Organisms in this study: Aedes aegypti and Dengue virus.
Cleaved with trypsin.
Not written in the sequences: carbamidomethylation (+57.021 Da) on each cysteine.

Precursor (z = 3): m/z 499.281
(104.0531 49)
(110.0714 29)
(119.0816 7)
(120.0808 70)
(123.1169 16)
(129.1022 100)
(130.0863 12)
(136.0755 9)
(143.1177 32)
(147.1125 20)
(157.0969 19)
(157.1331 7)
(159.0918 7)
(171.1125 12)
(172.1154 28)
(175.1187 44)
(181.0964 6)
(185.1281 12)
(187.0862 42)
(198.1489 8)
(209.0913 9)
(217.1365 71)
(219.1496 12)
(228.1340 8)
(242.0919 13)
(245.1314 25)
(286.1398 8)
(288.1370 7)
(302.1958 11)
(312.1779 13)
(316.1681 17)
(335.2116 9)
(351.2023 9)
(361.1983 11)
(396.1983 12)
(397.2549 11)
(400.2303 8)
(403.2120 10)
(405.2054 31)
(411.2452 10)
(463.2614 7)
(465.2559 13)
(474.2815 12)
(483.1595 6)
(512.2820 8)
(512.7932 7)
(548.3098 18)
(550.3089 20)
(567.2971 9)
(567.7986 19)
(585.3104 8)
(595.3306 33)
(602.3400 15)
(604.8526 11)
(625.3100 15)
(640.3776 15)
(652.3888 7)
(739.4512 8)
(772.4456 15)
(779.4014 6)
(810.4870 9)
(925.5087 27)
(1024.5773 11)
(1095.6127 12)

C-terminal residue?
That is lysine (K).

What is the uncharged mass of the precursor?
1494.821 Da, i.e. (m/z − 1.00728) × 3.

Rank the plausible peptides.
GVMLAVDAVKDHLK 99%

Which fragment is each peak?
- y1, 147.1125
- y3, 397.2549
- y4, 512.2820
- y5, 640.3776
- y6, 739.4512
- y7, 810.4870
- y8, 925.5087
- y8++, 463.2614
- y9, 1024.5773
- y9++, 512.7932
- y10, 1095.6127
- y10++, 548.3098
- y11++, 604.8526
- b2, 157.0969
- b3, 288.1370
- y1-NH3, 130.0863
- y5-NH3++, 312.1779
- a2, 129.1022
- int AVD, 286.1398
- int MLA, 316.1681
- immonium M, 104.0531
- immonium H, 110.0714

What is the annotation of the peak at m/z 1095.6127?
You are looking at y10 at m/z 1095.6127, which corresponds to the last 10 residues (AVDAVKDHLK), charge 1+.

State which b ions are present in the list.
b2 and b3.

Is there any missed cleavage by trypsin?
The number of missed sites is 1: after K10.